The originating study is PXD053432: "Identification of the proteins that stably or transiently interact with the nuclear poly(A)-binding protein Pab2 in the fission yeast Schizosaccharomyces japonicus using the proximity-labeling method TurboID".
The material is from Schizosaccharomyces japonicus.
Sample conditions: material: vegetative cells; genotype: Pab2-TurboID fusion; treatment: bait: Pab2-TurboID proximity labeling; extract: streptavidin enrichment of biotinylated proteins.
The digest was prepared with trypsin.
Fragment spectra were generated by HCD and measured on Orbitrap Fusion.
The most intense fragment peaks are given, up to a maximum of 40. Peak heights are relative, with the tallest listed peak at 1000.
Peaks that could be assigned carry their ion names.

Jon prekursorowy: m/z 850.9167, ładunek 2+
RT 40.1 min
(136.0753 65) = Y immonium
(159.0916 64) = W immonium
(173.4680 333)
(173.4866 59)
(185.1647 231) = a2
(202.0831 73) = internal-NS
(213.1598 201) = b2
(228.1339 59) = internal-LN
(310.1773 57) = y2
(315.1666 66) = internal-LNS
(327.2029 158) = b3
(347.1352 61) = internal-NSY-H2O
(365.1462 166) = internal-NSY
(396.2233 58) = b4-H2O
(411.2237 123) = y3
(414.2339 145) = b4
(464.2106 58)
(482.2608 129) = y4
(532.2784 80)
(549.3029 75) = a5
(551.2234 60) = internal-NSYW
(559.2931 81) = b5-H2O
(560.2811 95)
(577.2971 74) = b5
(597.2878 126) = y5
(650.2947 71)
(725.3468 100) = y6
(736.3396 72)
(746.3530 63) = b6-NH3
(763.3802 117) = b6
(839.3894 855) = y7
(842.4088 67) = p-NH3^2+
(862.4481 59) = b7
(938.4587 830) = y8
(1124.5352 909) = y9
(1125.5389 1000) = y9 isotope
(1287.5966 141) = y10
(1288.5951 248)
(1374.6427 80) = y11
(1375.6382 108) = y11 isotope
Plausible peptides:
* VLNSYWVNQDATYK 99%
Monoisotopic mass: 1699.8206 Da
Error: -1.0 ppm
Explained intensity: 86%
Cleavages seen: 11 of 13
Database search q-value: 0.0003
Source protein: Ribosomal protein L15 (rpl15a, B6K5E4)
Residues: 115-128
Taxon: Schizosaccharomyces japonicus
Order taken from the database: V1-L2, Y13-K14